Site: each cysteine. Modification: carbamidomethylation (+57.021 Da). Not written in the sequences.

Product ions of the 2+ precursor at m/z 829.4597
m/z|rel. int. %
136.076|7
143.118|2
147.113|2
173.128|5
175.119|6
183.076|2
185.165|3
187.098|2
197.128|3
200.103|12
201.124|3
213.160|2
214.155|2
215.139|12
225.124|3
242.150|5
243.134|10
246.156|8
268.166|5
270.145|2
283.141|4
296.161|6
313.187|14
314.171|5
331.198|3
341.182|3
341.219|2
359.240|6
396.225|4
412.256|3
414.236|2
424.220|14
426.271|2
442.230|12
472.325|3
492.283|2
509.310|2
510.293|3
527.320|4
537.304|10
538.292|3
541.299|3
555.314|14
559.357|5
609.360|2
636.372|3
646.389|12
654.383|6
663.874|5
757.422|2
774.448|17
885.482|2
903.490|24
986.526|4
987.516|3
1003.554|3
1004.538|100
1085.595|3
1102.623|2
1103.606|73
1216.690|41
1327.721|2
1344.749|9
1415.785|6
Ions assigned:
173.13 int. VT-28
175.12 y1
185.17 int. LV-28
200.10 int. AQ
201.12 int. VT
213.16 int. LV
214.16 int. QL-28
215.14 a2
225.12 b2-18
242.15 int. QL
243.13 b2
246.16 y2
296.16 b3-18
313.19 int. LAQ
314.17 b3
341.22 int. QLV
359.24 y3
412.26 int. AQLV
414.24 a4
424.22 b4-18
426.27 int. LAQL
442.23 b4
472.33 y4
527.32 a5
537.30 b5-18
538.29 b5-17
555.31 b5
559.36 y5
636.37 b6-18
646.39 y6
654.38 b6
663.87 y12-18^2+
757.42 y7-17
774.45 y7
885.48 y8-18
903.49 y8
986.53 y9-18
987.52 y9-17
1004.54 y9
1085.60 y10-18
1103.61 y10
1216.69 y11
1327.72 y12-17
1344.75 y12
1415.79 y13
Match: ELAQLVTQ(+0.98)QSSLIAR (99%)
Modified residues: deamidation on Q8
Formula: C71H124N20O25
Theoretical neutral mass: 1656.9046 Da
Precursor error: +0.1 ppm
Share of listed intensity explained: 90%
Bonds covered: 13 of 14
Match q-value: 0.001
From protein: Angiopoietin-related protein 6 (ANGPTL6, Q8NI99)
Species: Homo sapiens
Precursor neutral mass: 1656.905 Da

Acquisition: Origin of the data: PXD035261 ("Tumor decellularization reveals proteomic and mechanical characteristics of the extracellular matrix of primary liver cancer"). Species sampled: Homo sapiens. Proteins were digested with trypsin. The measurements used Orbitrap Fusion Lumos as the mass spectrometer and HCD for fragmentation.